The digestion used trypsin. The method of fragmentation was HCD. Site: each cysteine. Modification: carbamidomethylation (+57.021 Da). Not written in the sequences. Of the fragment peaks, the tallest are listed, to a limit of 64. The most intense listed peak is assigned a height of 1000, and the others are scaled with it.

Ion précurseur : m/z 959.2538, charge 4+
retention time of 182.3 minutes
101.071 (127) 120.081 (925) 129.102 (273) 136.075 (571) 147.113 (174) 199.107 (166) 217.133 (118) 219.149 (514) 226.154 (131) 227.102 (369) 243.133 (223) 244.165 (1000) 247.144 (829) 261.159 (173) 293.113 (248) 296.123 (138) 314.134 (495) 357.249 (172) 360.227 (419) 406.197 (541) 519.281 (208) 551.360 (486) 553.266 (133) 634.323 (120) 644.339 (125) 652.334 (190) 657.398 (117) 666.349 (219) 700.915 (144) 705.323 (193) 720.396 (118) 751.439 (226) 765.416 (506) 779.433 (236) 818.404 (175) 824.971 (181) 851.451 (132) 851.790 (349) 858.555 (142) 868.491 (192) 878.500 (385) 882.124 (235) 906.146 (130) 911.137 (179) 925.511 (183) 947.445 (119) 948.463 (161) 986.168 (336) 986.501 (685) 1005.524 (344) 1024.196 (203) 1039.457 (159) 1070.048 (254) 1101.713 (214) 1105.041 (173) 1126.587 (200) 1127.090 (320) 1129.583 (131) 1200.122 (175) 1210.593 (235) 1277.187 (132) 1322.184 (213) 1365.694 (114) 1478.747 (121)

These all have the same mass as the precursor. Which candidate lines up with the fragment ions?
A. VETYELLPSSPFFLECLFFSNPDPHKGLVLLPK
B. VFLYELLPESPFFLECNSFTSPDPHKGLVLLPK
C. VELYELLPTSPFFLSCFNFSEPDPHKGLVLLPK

The peptide is VFLYELLPESPFFLECNSFTSPDPHKGLVLLPK (B). Matches among the b and y ions: 6 for A, 24 for B and 6 for C.

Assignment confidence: very high
Fragment matches: imm(F) = 120.081, y1-H2O = 129.102, imm(Y) = 136.075, y1 = 147.113, internal PE-CO = 199.107, a2 = 219.149, y2-H2O = 226.154, internal PE = 227.102, internal EL = 243.133, y2 = 244.165, b2 = 247.144, internal FL = 261.159, internal YE = 293.113, internal PES-H2O = 296.123, internal PES = 314.134, y3 = 357.249, b3 = 360.227, internal LYE = 406.197, internal LYEL = 519.281, y10²⁺ = 551.360, internal FLYE = 553.266, b5-H2O = 634.323, b5 = 652.334, y12²⁺ = 657.398, y13²⁺ = 700.915, internal PESPFF = 705.323, y14²⁺ = 751.439, b6 = 765.416, y15²⁺ = 824.971, y16²⁺ = 868.491, b7 = 878.500, y17²⁺ = 925.511, y26³⁺ = 986.168, y26³⁺ isotope = 986.501, y18²⁺ = 1005.524, y19²⁺ = 1070.048, y10 = 1101.713, y20²⁺ = 1126.587, y20²⁺ isotope = 1127.090, y21²⁺ = 1200.122, y23²⁺ = 1322.184, y24²⁺ = 1365.694, y26²⁺ = 1478.747